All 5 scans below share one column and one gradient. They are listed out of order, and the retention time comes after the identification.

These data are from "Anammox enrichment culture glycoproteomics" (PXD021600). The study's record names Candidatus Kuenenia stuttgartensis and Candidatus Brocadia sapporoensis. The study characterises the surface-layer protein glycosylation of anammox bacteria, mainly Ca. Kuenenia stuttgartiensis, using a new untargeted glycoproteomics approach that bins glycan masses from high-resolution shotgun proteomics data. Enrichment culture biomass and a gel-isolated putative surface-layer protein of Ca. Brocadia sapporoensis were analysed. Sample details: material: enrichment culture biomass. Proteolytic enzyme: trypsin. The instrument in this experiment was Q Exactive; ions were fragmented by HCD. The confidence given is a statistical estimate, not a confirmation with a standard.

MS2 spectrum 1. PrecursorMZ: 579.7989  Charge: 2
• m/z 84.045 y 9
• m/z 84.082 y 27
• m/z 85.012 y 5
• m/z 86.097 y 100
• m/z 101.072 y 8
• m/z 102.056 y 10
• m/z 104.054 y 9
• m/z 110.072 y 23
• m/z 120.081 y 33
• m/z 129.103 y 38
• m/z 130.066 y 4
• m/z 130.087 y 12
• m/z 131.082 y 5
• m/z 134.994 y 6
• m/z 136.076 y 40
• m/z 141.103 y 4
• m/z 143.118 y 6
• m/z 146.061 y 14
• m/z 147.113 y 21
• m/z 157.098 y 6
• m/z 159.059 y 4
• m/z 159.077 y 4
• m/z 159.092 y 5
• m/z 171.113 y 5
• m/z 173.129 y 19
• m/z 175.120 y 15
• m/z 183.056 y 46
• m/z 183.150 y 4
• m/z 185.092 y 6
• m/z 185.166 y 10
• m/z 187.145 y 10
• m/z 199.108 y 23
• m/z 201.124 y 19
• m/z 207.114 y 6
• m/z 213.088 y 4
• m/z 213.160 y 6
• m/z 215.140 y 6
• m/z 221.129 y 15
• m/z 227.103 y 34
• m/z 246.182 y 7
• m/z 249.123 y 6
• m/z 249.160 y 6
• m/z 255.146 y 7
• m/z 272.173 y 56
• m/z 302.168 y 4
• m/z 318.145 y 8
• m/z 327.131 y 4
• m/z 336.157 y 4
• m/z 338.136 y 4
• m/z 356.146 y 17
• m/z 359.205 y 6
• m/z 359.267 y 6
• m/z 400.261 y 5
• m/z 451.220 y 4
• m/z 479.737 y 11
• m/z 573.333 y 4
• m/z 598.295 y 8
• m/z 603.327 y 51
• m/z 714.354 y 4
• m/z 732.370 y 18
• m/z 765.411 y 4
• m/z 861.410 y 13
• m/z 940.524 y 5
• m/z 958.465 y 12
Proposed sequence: ISPEEPFSPR
Reliability: almost certain, 99%
Fragment annotation: [(84.045, "Imm-E-H2O"), (86.097, "Imm-L/I"), (102.056, "Imm-E"), (120.081, "Imm-F"), (157.098, "internal SP-CO"), (173.129, "a2"), (175.120, "y1"), (185.092, "internal SP"), (199.108, "internal PE-CO"), (201.124, "b2"), (227.103, "internal PE"), (255.146, "y2-NH3"), (272.173, "y2"), (302.168, "y5²⁺"), (338.136, "internal PEE-H2O"), (356.146, "internal PEE"), (359.205, "y3"), (479.737, "y8²⁺"), (603.327, "y5"), (714.354, "y6-H2O"), (732.370, "y6"), (861.410, "y7"), (958.465, "y8")]
RT: 65.7 min

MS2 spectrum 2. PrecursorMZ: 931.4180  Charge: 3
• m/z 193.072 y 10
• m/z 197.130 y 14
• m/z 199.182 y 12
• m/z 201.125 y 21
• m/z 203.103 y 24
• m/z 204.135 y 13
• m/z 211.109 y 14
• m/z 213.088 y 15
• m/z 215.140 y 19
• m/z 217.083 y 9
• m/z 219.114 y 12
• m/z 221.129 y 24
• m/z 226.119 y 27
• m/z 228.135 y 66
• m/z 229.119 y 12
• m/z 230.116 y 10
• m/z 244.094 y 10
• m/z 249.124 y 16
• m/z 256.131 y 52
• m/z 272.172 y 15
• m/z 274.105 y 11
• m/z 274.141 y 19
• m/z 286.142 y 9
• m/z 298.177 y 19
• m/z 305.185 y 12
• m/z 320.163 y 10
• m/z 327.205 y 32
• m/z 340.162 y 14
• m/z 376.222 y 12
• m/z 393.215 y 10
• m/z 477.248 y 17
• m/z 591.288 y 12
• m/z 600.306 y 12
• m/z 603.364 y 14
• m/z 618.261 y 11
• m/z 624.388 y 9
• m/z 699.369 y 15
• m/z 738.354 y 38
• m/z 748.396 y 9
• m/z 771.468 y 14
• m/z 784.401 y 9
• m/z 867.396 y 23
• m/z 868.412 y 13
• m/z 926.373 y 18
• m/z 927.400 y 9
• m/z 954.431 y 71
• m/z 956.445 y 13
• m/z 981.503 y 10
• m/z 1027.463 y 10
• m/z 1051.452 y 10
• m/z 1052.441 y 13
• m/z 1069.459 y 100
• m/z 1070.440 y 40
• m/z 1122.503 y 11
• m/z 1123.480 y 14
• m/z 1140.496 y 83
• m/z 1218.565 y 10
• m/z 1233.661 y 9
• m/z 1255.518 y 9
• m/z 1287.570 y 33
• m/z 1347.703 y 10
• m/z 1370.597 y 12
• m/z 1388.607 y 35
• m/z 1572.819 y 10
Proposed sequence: TTAFSDSTDYTTITFAN[Deamidated]SEFNSTNR
Reliability: almost certain, 99%
Fragment annotation: [(197.130, "internal TI-H2O"), (203.103, "b2"), (215.140, "internal TI"), (217.083, "internal TD"), (219.114, "internal AF"), (221.129, "internal TF-CO"), (249.124, "internal TF"), (256.131, "b3-H2O"), (274.105, "internal AN[Deamidated]S"), (274.141, "b3"), (320.163, "internal TAF"), (477.248, "y4"), (591.288, "y5"), (738.354, "y6"), (867.396, "y7"), (926.373, "b9"), (954.431, "y8"), (1051.452, "y9-H2O"), (1052.441, "y9-NH3"), (1069.459, "y9"), (1123.480, "y10-NH3"), (1140.496, "y10"), (1287.570, "y11"), (1370.597, "y12-H2O"), (1388.607, "y12")]
RT: 93.3 min

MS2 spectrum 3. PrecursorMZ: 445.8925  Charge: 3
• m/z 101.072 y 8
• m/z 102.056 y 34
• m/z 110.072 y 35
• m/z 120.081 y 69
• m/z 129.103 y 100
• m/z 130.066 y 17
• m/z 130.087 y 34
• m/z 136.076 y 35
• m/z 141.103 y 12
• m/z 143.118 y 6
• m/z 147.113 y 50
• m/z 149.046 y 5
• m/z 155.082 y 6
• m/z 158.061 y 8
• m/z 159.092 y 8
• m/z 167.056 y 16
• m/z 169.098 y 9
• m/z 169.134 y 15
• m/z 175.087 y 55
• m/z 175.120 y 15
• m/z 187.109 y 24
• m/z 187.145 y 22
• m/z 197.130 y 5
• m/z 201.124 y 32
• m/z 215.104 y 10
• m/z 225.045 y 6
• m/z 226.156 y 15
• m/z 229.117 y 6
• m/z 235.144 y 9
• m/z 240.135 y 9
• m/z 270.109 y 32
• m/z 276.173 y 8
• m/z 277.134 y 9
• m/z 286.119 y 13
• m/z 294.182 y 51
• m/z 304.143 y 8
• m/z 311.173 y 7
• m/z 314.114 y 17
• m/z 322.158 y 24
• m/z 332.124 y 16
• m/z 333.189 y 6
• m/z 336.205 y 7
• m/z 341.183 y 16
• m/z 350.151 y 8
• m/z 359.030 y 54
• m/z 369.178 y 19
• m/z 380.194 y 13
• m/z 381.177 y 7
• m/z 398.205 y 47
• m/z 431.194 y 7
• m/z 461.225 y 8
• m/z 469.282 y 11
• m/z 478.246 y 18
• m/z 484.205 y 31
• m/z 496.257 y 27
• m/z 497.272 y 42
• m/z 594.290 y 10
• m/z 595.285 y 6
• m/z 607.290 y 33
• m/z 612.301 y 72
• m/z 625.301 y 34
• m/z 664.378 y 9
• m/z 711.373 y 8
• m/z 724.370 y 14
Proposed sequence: KPGDVDVEW[Oxidation]FK
Reliability: highly likely, 90%
Fragment annotation: [(102.056, "Imm-E"), (120.081, "Imm-F"), (129.103, "y1-H2O"), (130.087, "y1-NH3"), (147.113, "y1"), (155.082, "internal PG"), (159.092, "Imm-W"), (187.109, "internal DV-CO"), (201.124, "internal VE-CO"), (215.104, "internal DV"), (226.156, "b2"), (229.117, "internal VE"), (240.135, "b5-H2O²⁺"), (270.109, "internal PGD"), (276.173, "y2-H2O"), (294.182, "y2"), (314.114, "internal EW[Oxidation]-H2O"), (322.158, "internal W[Oxidation]F-CO"), (332.124, "internal EW[Oxidation]"), (350.151, "internal W[Oxidation]F"), (369.178, "internal PGDV"), (380.194, "b4-H2O"), (381.177, "b4-NH3"), (398.205, "b4"), (431.194, "internal VEW[Oxidation]"), (461.225, "y7-NH3²⁺"), (469.282, "a5"), (478.246, "y3-H2O"), (484.205, "internal PGDVD"), (496.257, "y3"), (497.272, "b5"), (594.290, "b6-H2O"), (595.285, "b10²⁺"), (607.290, "y4-H2O"), (612.301, "b6"), (625.301, "y4"), (711.373, "b7"), (724.370, "y5")]
RT: 53.3 min

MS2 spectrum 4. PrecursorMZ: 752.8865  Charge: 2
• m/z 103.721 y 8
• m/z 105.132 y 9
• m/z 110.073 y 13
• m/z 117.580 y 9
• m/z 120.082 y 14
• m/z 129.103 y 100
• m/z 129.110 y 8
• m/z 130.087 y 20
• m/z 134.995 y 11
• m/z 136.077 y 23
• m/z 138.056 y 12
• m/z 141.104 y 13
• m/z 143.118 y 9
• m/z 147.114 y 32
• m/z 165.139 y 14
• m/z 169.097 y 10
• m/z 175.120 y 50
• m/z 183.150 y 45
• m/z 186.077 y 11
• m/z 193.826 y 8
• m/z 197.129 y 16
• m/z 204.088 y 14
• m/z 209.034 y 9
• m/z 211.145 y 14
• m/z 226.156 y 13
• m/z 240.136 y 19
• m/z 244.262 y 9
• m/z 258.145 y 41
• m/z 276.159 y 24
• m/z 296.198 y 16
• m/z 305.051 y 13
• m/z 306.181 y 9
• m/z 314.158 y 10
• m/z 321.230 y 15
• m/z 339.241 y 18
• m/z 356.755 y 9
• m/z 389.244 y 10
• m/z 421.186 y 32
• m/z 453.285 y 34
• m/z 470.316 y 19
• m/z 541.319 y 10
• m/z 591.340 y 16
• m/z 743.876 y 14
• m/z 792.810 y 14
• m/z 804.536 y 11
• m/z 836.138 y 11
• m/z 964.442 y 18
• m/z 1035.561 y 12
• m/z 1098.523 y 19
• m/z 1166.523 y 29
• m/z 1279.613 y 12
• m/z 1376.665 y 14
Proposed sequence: KPICVEEDTTIEK
Reliability: almost certain, 99%
Fragment annotation: [(129.103, "y1-H2O"), (130.087, "y1-NH3"), (147.114, "y1"), (226.156, "b2"), (258.145, "y2-H2O"), (276.159, "y2"), (321.230, "b3-H2O"), (339.241, "b3"), (389.244, "y3"), (541.319, "b5"), (591.340, "y5"), (743.876, "parent-H2O²⁺"), (964.442, "y8"), (1098.523, "b10-H2O"), (1166.523, "y10"), (1279.613, "y11"), (1376.665, "y12")]
RT: 34.6 min

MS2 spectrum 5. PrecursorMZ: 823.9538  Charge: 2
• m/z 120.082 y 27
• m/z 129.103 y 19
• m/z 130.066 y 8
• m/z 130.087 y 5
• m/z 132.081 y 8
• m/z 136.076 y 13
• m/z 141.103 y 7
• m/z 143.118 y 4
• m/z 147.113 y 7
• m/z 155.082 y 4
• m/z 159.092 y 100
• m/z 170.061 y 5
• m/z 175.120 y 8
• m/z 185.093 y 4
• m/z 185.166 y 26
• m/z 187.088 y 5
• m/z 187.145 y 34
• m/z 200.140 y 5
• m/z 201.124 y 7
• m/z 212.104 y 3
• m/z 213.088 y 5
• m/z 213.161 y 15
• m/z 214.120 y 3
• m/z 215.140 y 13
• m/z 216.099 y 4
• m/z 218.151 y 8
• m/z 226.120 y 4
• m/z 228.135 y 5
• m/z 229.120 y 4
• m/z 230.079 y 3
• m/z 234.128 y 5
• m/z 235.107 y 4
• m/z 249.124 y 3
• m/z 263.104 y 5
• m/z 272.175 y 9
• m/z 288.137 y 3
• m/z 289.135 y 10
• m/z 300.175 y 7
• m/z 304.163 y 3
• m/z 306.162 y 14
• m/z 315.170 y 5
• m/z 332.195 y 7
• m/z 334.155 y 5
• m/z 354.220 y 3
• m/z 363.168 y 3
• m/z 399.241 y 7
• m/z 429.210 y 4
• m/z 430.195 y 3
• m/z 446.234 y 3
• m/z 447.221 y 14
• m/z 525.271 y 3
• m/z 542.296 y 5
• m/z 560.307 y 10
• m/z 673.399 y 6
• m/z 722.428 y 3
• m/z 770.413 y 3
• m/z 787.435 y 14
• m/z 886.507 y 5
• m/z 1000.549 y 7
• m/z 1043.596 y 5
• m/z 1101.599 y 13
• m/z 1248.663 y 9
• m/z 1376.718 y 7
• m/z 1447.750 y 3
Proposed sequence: VLWFTNVNLIN[Deamidated]NAK
Reliability: highly likely, 95%
Fragment annotation: [(120.082, "Imm-F"), (129.103, "y1-H2O"), (130.087, "y1-NH3"), (147.113, "y1"), (159.092, "Imm-W"), (185.166, "a2"), (200.140, "y2-H2O"), (201.124, "y2-NH3"), (213.161, "b2"), (214.120, "internal NV"), (216.099, "internal TN"), (218.151, "y2"), (228.135, "internal NL"), (229.120, "internal IN[Deamidated]"), (230.079, "internal N[Deamidated]N"), (249.124, "internal FT"), (272.175, "internal LW-CO"), (300.175, "internal LW"), (306.162, "internal WF-CO"), (315.170, "y3-NH3"), (332.195, "y3"), (334.155, "internal WF"), (363.168, "internal FTN"), (399.241, "b3"), (429.210, "y4-H2O"), (430.195, "y4-NH3"), (447.221, "y4"), (542.296, "y10-H2O²⁺"), (560.307, "y5"), (770.413, "y7-NH3"), (787.435, "y7"), (886.507, "y8"), (1000.549, "y9"), (1101.599, "y10"), (1248.663, "y11")]
RT: 100.6 min